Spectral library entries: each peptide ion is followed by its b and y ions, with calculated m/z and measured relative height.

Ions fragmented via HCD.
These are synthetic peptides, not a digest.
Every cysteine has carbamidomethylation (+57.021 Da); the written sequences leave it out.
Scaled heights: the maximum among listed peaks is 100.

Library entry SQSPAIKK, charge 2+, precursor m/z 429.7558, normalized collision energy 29
147.113 20 y1
216.098 59 b2
275.208 14 y2
278.694 3 y5^2
303.130 14 b3
322.211 2 y6^2
386.240 2 y7^2
388.292 6 y3
459.329 4 y4
471.220 3 b5
556.382 48 y5
643.414 100 y6
771.472 2 y7

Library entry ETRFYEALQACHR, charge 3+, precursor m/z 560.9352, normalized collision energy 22
543.246 100 y4
671.304 100 y5
897.410 100 b7

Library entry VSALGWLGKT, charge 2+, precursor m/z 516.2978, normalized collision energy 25
120.066 25 y1
187.108 47 b2
248.160 8 y2
258.145 24 b3
305.182 20 y3
371.229 18 b4
418.266 17 y4
423.248 8 y8^2
466.764 4 y9^2
604.345 17 y5
614.330 12 b6
661.367 100 y6
727.414 12 b7
774.451 45 y7
784.435 4 b8
845.488 89 y8
912.530 8 b9
932.520 74 y9

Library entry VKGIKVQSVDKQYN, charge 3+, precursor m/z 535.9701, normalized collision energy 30
133.061 19 y1
228.171 13 b2
296.124 11 y2
398.276 9 b4
552.278 4 y4
604.817 8 y10^2
655.893 5 b12^2
661.359 3 y11^2
667.305 11 y5
689.870 100 y12^2
737.425 4 b13^2
753.917 20 y13^2
766.373 6 y6
853.405 11 y7
981.464 5 y8
1080.532 5 y9

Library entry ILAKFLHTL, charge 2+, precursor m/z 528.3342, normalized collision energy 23
227.175 58 b2
233.150 39 y2
298.213 13 b3
370.208 17 y3
379.732 3 y6^2
412.263 33 b7^2
415.250 36 y7^2
426.307 5 b4
462.787 91 b8^2
471.792 70 y8^2
483.293 5 y4
573.376 6 b5
630.361 20 y5
686.460 12 b6
758.456 20 y6
823.519 36 b7
829.493 100 y7
924.567 3 b8
942.577 15 y8

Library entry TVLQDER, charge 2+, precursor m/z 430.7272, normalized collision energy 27
175.119 44 y1
201.123 27 b2
304.162 18 y2
314.207 13 b3
330.669 16 y5^2
380.203 59 y6^2
419.188 56 y3
547.247 89 y4
660.331 100 y5
759.400 4 y6

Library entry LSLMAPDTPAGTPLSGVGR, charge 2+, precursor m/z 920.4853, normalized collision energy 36
175.119 4 y1
201.123 19 b2
232.140 6 y2
314.207 15 b3
388.230 6 y4
475.262 7 y5
506.283 6 y11^2
588.346 2 y6
685.399 34 y7
786.447 4 y8
843.468 15 y9
914.505 12 y10
1011.558 77 y11
1112.606 55 y12
1227.633 9 y13
1324.686 100 y14
1395.723 16 y15
1526.763 4 y16